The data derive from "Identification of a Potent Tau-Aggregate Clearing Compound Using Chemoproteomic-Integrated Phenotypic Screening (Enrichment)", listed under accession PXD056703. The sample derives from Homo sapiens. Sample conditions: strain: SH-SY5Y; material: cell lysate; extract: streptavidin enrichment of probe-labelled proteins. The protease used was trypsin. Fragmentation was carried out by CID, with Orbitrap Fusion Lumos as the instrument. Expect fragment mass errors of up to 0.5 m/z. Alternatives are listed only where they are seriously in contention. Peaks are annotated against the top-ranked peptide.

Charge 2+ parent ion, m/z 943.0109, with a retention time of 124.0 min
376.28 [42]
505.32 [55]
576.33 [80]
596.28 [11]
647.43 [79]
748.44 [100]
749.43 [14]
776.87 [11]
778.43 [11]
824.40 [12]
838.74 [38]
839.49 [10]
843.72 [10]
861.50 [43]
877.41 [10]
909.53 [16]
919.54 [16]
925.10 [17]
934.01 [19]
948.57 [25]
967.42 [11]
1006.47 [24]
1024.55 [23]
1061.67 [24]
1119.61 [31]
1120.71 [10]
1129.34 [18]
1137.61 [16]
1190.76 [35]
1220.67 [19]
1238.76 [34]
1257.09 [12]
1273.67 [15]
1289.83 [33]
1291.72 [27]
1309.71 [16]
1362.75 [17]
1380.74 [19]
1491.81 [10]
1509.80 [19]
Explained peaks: 376.28 is y1+ | 505.32 is y2+ | 576.33 is y3+ | 647.43 is y4+ | 748.44 is y5+ | 861.50 is y6+ | 948.57 is y7+ | 1061.67 is y8+ | 1190.76 is y9+ | 1289.83 is y10+ | 596.28 is b5+ | 824.40 is b7+ | 1024.55 is b9+ | 1137.61 is b10+ | 1238.76 is b11+ | 1309.71 is b12+ | 1380.74 is b13+ | 1509.80 is b14+ | 919.54 is b8-H2O+ | 1006.47 is b9-H2O+ | 1119.61 is b10-H2O+ | 1220.67 is b11-H2O+ | 1291.72 is b12-H2O+ | 1362.75 is b13-H2O+ | 1491.81 is b14-H2O+ | 909.53 is a8+ | 934.01 is precursor-H2O++ | 749.43 is y5+ 13C | 1120.71 is b10-H2O+ 13C
Match: FYEGVVELSLTAAEK(+229.16)
P(correct): 99%
Lower-ranked matches: none close
PTMs: a TMT 6/10/11-plex tag on K15 | Formula: C84[13C]4H138N17[15N]O27 | Monoisotopic mass: 1884.0083 Da | Cleavages seen: 10 of 14 | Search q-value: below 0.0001 | From protein: Nuclear pore complex protein Nup155 (NUP155, O75694) | Taxon: Homo sapiens